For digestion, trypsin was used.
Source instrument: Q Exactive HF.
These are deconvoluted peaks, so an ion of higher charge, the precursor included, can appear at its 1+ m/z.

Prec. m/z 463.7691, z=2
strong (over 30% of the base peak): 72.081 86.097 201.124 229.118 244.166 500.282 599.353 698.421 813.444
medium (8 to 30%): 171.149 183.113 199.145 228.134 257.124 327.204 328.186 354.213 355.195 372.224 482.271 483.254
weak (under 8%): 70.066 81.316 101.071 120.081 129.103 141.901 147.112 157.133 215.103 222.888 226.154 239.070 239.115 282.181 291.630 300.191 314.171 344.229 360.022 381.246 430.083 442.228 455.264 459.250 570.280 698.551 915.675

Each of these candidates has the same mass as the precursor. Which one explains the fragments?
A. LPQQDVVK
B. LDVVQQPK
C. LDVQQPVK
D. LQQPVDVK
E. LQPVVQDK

B, which is LDVVQQPK. How many b and y ions does each candidate match? 2 for A, 9 for B, 6 for C, 2 for D and 2 for E.

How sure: firm
Matched peaks: 70.066 immonium P; 72.081 immonium V; 86.097 immonium L/I; 101.071 immonium Q; 129.103 y1-H2O; 147.112 y1; 171.149 internal VV-CO; 199.145 internal VV; 201.124 a2; 215.103 internal DV; 226.154 y2-H2O; 228.134 internal VQ; 229.118 b2; 244.166 y2; 257.124 internal QQ; 300.191 a3; 314.171 internal DVV; 327.204 internal VVQ; 328.186 b3; 354.213 y3-H2O; 355.195 y3-NH3; 372.224 y3; 442.228 internal DVVQ; 455.264 internal VVQQ; 482.271 y4-H2O; 483.254 y4-NH3; 500.282 y4; 599.353 y5; 698.421 y6; 813.444 y7